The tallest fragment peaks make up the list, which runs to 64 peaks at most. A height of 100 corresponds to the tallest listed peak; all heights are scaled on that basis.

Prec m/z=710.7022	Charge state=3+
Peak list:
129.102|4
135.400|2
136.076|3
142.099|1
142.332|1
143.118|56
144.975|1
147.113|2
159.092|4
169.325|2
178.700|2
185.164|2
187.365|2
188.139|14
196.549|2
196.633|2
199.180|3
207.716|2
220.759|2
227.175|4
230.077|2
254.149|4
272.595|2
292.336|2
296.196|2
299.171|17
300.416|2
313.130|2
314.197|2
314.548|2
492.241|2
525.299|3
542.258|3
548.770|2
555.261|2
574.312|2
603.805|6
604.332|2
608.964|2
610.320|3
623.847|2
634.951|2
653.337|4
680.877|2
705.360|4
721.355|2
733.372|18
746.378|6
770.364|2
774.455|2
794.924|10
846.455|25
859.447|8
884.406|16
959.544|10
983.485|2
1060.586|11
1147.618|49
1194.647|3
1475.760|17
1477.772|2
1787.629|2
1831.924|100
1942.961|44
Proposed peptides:
1. [Carbamidomethyl]-LQNELDNVSTLLEEAEKK [leaning]
Precursor neutral mass: 2129.085 Da
Ions assigned:
1831.92  y16
143.12  a1
1147.62  y10
1942.96  y17-NH3
846.46  y7
733.37  y6
1475.76  y13
299.17  b2
884.41  b7
1060.59  y9
794.92  y14 2+
959.54  y8
859.45  y15 2+
129.10  y1-H2O
227.18  internal-LL
199.18  internal-LL-CO
542.26  b4
604.33  y5
770.36  b6
983.49  b8
230.08  internal-DN
147.11  y1
574.31  y10 2+
623.85  y11 2+

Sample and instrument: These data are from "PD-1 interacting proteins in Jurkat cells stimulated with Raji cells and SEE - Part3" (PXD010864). Sample source (organism): Homo sapiens. The sample: strain: Jurkat T cells with Raji B cells; material: cell lysate; extract: Strep-Tactin affinity purification of PD-1 complexes. The protease here was trypsin. Spectra from Orbitrap Fusion Lumos. Where isotope peaks gave a fragment's charge, it was converted to its singly charged m/z.